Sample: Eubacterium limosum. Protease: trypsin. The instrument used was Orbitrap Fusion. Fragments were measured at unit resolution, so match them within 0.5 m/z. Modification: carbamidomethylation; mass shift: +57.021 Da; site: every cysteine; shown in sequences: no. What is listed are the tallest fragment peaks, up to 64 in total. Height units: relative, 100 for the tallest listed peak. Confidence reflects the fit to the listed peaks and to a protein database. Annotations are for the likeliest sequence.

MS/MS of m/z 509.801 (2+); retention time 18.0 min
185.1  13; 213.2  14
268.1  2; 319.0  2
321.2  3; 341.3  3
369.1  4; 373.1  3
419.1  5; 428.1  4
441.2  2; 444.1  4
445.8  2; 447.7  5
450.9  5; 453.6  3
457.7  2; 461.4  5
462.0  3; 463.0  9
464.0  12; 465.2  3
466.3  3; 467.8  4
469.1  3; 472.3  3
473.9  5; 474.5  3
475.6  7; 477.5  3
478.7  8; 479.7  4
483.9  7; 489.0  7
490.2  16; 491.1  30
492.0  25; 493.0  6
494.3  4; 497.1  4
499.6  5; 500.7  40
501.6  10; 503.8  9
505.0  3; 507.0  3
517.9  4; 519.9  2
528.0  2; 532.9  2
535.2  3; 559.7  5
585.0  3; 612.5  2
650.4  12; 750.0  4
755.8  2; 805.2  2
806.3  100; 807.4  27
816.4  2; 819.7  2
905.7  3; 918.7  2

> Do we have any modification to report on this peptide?
No.

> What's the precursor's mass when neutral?
Taking the proton mass 1.00728 off the m/z and then multiplying by 2 gives 1017.587 Da.

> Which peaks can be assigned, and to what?
y4 at 464.0, y5 +A at 535.2, y8 +GVD at 806.3, b2 +LV at 213.2, b4 +GV at 369.1, b5-H2O at 466.3, a2 at 185.1, y6 or b7-H2O at 650.4, p-H2O²⁺ at 500.7, y4 13C at 465.2, y8 13C at 807.4

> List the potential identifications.
1) LVGVDALGFK - 0.99

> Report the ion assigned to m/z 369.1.
m/z 369.1 is due to b4, that is, the first 4 residues (LVGV), charge 1+.

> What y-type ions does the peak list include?
y4, y5 and y8.

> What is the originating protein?
V-type ATP synthase alpha chain (ntpA, A0A6N3H0K0), residues 486 to 495; it is shared, with other genes numbering 1.